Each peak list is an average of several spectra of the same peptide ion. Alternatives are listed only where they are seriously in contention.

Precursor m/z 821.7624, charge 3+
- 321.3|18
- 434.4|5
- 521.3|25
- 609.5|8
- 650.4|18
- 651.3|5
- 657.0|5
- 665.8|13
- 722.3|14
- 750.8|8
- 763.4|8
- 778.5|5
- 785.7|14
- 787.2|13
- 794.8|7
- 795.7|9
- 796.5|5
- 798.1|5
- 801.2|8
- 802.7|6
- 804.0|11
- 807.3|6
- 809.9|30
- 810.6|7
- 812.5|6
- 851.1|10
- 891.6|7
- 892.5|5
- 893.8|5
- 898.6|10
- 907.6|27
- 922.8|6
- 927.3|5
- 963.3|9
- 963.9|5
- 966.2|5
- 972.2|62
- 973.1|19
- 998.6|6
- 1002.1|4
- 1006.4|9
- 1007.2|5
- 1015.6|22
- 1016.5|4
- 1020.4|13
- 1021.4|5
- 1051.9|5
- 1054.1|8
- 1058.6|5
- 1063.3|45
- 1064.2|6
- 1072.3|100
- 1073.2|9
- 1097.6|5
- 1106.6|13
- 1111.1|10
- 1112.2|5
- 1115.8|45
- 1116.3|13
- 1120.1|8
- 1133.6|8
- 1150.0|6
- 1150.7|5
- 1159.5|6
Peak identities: 321.3 is y3 +SSK; 434.4 is y4 +L; 521.3 is y5 +S; 763.4 is y7 +LE; 891.6 is y8 +Q; 1133.6 is y10 +LE; 1120.1 is y21²⁺; 609.5 is b12²⁺; 665.8 is b13²⁺ +I; 787.2 is b15²⁺ +LE; 851.1 is b16²⁺ +Q; 972.2 is b18²⁺ +LE; 1072.3 is b20²⁺ +SL; 1115.8 is b21²⁺ +S; 1111.1 is y21-H2O²⁺; 1106.6 is b21-H2O²⁺; 650.4 is y6 or b6; 898.6 is b17-H2O²⁺ or y17-H2O²⁺; 907.6 is y17²⁺ or b17²⁺; 1063.3 is b20-H2O²⁺ or y20-NH3²⁺; 892.5 is y8+i
Suggested sequence: SHPLQSANPADVILEQLESLSSK (near certain, 99%)
Formula: C106H175N29O38 | Calculated monoisotopic mass: 2462.2653 Da | Intensity explained: 57% | Backbone bonds with an ion: 9 of 22 | Order taken from the database: S1-H2, P3-V12, L14-E15, L17-E18, S22-K23

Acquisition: Sample organism: Schizosaccharomyces pombe. The data were collected using CID fragmentation. Fragments were measured at unit resolution, so match them within 0.5 m/z.